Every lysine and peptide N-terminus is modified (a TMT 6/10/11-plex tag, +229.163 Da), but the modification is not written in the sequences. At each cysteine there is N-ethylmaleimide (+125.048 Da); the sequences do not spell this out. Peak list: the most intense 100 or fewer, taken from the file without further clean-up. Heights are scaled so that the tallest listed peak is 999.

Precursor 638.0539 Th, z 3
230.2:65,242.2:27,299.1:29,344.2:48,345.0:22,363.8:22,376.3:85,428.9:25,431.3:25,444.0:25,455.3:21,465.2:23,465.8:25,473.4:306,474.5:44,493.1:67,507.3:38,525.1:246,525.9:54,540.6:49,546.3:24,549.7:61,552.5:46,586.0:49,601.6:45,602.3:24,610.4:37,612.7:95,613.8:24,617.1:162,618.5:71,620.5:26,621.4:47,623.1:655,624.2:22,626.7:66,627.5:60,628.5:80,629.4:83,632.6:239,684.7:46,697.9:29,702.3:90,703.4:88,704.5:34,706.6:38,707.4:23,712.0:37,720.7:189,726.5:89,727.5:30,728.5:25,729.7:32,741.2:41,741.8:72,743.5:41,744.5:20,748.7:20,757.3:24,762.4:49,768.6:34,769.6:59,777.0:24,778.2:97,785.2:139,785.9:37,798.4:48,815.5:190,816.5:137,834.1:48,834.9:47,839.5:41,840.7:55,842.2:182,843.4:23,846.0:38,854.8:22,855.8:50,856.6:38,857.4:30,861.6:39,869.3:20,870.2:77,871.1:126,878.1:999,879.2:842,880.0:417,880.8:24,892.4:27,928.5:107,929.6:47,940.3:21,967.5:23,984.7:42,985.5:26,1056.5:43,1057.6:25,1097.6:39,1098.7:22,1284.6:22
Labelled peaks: 473.4 (y2), 815.5 (b6), 720.7 (b11^2), 785.2 (y12^2), 928.5 (b7), 702.3 (b5), 726.5 (y4-NH3), 376.3 (y1), 629.4 (y3), 344.2 (b1), 929.6 (b7 M+1), 474.5 (y2 M+1), 984.7 (y6), 743.5 (y4), 1097.6 (y7), 727.5 (y4-NH3 M+1), 985.5 (y6 M+1), 431.3 (b2), 546.3 (b3), 1098.7 (y7 M+1), 455.3 (y2-H2O), 744.5 (y4 M+1)
Plausible peptides:
1. NSS[+27.9949]VGLIQLNRPK: tentative, 60%
2. NS[+27.9949]SVGLIQLNRPK: speculative, 30%
3. other: speculative, 10%
Precursor neutral mass: 1911.140 Da

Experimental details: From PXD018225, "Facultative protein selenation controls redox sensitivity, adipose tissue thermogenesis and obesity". The sample was obtained from Mus musculus. Digestion enzyme: trypsin. Spectra were recorded on LTQ Orbitrap Velos using CID fragmentation. Low-resolution MS/MS; allow 0.5 m/z on fragment masses.